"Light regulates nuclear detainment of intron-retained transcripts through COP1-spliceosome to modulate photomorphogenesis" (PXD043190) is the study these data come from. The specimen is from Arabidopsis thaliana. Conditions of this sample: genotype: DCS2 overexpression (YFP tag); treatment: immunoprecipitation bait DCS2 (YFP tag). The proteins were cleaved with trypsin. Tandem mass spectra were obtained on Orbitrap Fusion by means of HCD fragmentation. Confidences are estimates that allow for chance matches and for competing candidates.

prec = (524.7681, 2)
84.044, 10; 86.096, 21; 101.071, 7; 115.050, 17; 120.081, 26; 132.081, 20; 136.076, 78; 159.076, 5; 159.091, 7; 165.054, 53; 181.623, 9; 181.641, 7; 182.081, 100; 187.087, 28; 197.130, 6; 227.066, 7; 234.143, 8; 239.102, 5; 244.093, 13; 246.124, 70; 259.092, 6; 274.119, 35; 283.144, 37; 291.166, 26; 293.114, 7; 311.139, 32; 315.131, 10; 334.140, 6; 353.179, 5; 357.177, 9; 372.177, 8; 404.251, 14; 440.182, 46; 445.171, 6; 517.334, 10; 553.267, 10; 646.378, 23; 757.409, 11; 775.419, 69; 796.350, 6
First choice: SWEELLGSK
How sure: secure
Modified residues: none
Precursor error: -1.9 ppm
Explained intensity: 36%
Bond coverage: 6 of 8
Precursor neutral mass: 1047.522 Da
Order taken from the database: S1-W2, S8-K9
Peak annotations: 84.04 [imm(E-H2O)] | 86.10 [imm(L/I)] | 159.09 [imm(W)] | 234.14 [y2] | 246.12 [a2] | 274.12 [b2] | 291.17 [y3] | 372.18 [int(EEL)] | 404.25 [y4] | 445.17 [int(WEE)] | 517.33 [y5] | 646.38 [y6] | 757.41 [y7-H2O] | 775.42 [y7]